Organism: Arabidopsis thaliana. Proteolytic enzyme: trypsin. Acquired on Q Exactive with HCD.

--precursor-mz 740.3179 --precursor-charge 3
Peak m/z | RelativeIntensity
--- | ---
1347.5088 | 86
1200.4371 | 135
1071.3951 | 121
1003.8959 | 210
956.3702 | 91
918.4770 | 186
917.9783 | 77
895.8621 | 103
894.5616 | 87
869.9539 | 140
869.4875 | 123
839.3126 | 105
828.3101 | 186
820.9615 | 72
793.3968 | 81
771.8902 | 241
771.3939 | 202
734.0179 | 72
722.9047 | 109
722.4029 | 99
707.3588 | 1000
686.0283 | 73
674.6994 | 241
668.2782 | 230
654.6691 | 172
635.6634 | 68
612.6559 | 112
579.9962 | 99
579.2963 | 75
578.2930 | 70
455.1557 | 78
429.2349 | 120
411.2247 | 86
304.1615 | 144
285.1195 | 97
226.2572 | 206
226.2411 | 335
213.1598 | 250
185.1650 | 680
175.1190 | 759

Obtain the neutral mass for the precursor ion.
2217.932 Da, obtained as 3 × (m/z − 1.00728).

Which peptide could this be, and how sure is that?
VISELGDSAFEDQC(+57.02)GRC(+47.98)ER
Assignment confidence: 0.90

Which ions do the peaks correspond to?
mz,ion
175.1190,y1
185.1650,a2
213.1598,b2
668.2782,y5
1003.8959,y17^2
828.3101,y6
304.1615,y2
1200.4371,y9
1071.3951,y8
429.2349,b4
839.3126,y14^2
895.8621,y15^2
956.3702,y7
1347.5088,y10
411.2247,b4-H2O
455.1557,y3